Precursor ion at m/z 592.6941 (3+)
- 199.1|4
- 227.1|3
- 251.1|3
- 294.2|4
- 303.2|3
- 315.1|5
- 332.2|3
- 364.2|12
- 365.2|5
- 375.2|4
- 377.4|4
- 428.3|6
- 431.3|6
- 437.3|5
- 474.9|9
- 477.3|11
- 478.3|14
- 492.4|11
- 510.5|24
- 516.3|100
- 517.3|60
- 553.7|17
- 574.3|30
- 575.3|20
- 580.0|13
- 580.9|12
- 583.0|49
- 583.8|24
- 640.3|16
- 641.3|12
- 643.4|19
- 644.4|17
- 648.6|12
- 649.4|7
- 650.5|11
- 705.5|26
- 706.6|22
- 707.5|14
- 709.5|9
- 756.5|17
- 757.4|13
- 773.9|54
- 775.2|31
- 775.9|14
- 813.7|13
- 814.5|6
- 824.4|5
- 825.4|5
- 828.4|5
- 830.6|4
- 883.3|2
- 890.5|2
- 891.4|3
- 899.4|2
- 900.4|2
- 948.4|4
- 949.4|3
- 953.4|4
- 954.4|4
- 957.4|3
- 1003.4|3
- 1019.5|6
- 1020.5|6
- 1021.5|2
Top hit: ILHLLTQEALSIHGVK(+4) (99%)
Modified residues: a SILAC label on K16 | Formula: C81H134[2H]4N22O22 | Mass error: -0.1 ppm | Share of listed intensity explained: 15% | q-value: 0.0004 | Source protein: Delta-1-pyrroline-5-carboxylate synthase (ALDH18A1, P54886) | Precursor neutral mass: 1775.060 Da
Peak identities: 199.1: a2, 227.1: b2, 364.2: b3, 474.9: b8^2, 477.3: b4, 510.5: b9^2, 650.5: y12^2, 775.9: y14^2, 813.7: b15^2, 828.4: y8, 948.4: b8, 949.4: b8 iso1, 957.4: y9, 1019.5: b9

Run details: The specimen is from Homo sapiens. The sample: strain: 293T; material: cell lysate; extract: streptavidin affinity purification. Protein digestion was performed with trypsin. Source instrument: LTQ Orbitrap Velos. The fragment scans are low resolution (about ±0.5 m/z).